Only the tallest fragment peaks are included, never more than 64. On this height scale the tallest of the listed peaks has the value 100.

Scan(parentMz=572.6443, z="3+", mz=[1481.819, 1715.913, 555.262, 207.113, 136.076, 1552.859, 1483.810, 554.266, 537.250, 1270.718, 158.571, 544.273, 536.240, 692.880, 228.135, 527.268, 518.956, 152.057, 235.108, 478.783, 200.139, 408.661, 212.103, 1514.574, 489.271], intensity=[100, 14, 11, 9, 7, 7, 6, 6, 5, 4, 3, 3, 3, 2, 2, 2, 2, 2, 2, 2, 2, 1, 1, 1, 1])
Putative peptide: YAPNAKDLAGRDVVAR (prob. 90%)
PTMs: none; Molecular formula: C74H122N24O23; Monoisotopic mass: 1714.9115 Da; Precursor mass error: -0.2 ppm; Share of listed intensity explained: 75%; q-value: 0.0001; From protein: Succinate dehydrogenase flavoprotein subunit (sdhA, P0AC43); Location: 276-291; Order not shown by the fragments: A5-D7, L8-R16
Identified fragments: 136.076 (Imm-Y); 200.139 (internal AK); 207.113 (a2); 212.103 (internal PN); 235.108 (b2); 478.783 (y9 2+); 692.880 (y13 2+); 1270.718 (y12); 1481.819 (y14); 1552.859 (y15); 1715.913 (parent)

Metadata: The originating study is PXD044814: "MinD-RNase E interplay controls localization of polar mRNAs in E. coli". The origin of the sample is Escherichia coli. Recorded for this sample: strain: chi1488 (minicell-producing); material: minicells (cell poles); extract: anti-GFP pull-down of MS2-GFP-bound RNA, on-bead tryptic digest. The protein sample was treated with trypsin for digestion. The measurements were made on Q Exactive Plus. Multiply charged fragments may be listed at their singly charged m/z, since the data were charge-deconvoluted.